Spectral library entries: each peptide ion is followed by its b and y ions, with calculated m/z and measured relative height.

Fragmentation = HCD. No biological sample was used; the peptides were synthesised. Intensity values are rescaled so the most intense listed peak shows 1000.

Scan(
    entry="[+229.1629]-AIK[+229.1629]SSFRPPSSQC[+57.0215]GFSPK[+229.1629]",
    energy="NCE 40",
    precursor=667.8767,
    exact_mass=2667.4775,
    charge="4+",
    mass_to_charge=[237.168, 280.684, 301.207, 376.276, 386.278, 414.291, 416.932, 429.794, 473.328, 510.645, 539.656, 546.845, 560.361, 582.342, 624.895, 635.685, 654.693, 703.715, 707.429, 710.858, 732.726, 752.405, 764.450, 765.464, 771.549, 790.100, 808.980, 873.009, 905.959, 924.481, 949.475, 953.024, 981.535, 1052.540, 1055.069, 1092.682, 1098.585, 1139.572, 1420.709],
    RelativeIntensity=[230, 30, 150, 550, 50, 70, 20, 30, 1000, 20, 20, 60, 310, 70, 60, 100, 190, 90, 90, 70, 60, 40, 200, 80, 30, 40, 60, 80, 20, 120, 50, 60, 180, 20, 90, 30, 80, 20, 50],
    label=["y_2(2+)", "y_3(2+)", "b_1", "y_1", "b_3(2+)", "b_2", "b_7(3+)", "b_4(2+)", "y_2", "b_10(3+)", "b_11(3+)", "b_6(2+)", "y_3", "b_12(3+)", "b_7(2+)", "b_13(3+)", "b_14(3+)", "b_15(3+)", "y_4", "y_11(2+)", "b_16(3+)", "y_16(3+)", "y_5", "b_10(2+)", "b_3", "y_17(3+)", "b_11(2+)", "b_12(2+)", "y_14(2+)", "y_6", "y_15(2+)", "b_13(2+)", "b_14(2+)", "y_7", "b_15(2+)", "b_6", "b_16(2+)", "y_8", "y_11"]
)

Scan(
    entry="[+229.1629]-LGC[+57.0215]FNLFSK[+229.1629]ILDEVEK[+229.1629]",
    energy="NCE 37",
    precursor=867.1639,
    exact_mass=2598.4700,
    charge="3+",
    mass_to_charge=[343.254, 376.276, 400.276, 505.318, 560.306, 604.387, 707.375, 716.445, 733.429, 759.961, 763.434, 819.976, 821.418, 833.495, 848.456, 876.518, 890.037, 934.031, 947.059, 961.540, 998.553, 1020.593, 1048.087, 1074.624, 1081.570, 1100.608, 1112.608, 1129.119, 1168.602, 1431.882, 1518.914, 1665.983],
    RelativeIntensity=[430, 670, 140, 410, 240, 310, 110, 130, 840, 200, 750, 490, 330, 180, 470, 260, 110, 1000, 130, 510, 350, 130, 180, 240, 240, 70, 200, 430, 120, 40, 60, 50],
    label=["b_1", "y_1", "b_2", "y_2", "b_3", "y_3", "b_4", "y_8(2+)", "y_4", "y_9(2+)", "b_9(2+)", "b_10(2+)", "b_5", "y_10(2+)", "y_5", "b_11(2+)", "y_11(2+)", "b_12(2+)", "y_12(2+)", "y_6", "b_13(2+)", "y_13(2+)", "b_14(2+)", "y_7", "b_7", "y_14(2+)", "b_15(2+)", "y_15(2+)", "b_8", "y_8", "y_9", "y_10"]
)

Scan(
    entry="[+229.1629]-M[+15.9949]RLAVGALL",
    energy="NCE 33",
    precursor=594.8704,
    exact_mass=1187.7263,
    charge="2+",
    mass_to_charge=[132.102, 245.186, 359.218, 373.245, 377.206, 408.752, 437.263, 472.313, 472.781, 529.323, 533.307, 717.428, 812.535, 816.496, 873.518, 944.555, 1057.639],
    RelativeIntensity=[160, 470, 60, 20, 20, 120, 80, 60, 680, 1000, 20, 30, 70, 30, 30, 180, 50],
    label=["y_1", "y_2", "b_4(2+)", "y_4", "b_1", "b_5(2+)", "b_6(2+)", "y_5", "b_7(2+)", "b_8(2+)", "b_2", "b_4", "y_8", "b_5", "b_6", "b_7", "b_8"]
)

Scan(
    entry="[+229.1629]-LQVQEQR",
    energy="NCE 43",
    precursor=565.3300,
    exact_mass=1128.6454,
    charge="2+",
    mass_to_charge=[175.119, 303.178, 343.254, 432.220, 471.313, 560.279, 570.381, 659.347, 698.440, 787.406, 827.482],
    RelativeIntensity=[730, 790, 440, 60, 1000, 90, 430, 110, 390, 240, 250],
    label=["y_1", "y_2", "b_1", "y_3", "b_2", "y_4", "b_3", "y_5", "b_4", "y_6", "b_5"]
)